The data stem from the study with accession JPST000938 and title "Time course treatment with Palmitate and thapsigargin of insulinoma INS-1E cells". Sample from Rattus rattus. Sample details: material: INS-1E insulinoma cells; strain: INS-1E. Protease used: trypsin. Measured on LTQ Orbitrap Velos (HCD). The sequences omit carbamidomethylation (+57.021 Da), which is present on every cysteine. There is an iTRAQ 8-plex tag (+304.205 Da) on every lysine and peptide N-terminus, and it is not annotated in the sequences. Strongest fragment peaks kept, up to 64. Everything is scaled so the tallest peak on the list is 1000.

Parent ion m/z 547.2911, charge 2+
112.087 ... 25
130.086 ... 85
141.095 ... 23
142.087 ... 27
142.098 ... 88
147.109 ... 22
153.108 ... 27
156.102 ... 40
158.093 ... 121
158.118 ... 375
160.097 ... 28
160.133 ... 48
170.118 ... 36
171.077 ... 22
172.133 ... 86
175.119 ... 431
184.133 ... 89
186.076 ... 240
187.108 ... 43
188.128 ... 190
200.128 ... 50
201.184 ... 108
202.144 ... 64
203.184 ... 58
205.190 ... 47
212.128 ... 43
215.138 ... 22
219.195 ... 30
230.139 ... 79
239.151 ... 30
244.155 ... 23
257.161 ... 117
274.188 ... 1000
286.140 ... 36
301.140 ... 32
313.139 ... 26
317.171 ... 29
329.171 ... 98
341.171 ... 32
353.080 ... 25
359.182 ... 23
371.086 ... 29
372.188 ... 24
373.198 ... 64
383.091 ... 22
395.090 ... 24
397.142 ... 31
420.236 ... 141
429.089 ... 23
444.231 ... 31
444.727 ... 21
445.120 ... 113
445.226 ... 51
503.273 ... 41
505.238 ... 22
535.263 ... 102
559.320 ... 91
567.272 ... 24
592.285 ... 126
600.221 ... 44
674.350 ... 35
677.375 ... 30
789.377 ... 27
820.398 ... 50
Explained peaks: 112.087 (imm R-NH3), 158.093 (y1-NH3), 175.119 (y1), 257.161 (y2-NH3), 274.188 (y2), 286.140 (internal DGL), 329.171 (y6-NH3++), 372.188 (y3-NH3), 420.236 (b1), 535.263 (b2), 559.320 (y5), 592.285 (b3), 674.350 (y6), 820.398 (b5)
Assignment: DDGLDVR
Chance of being right: 60%
Alternatives: DDGIDVR, probability 35%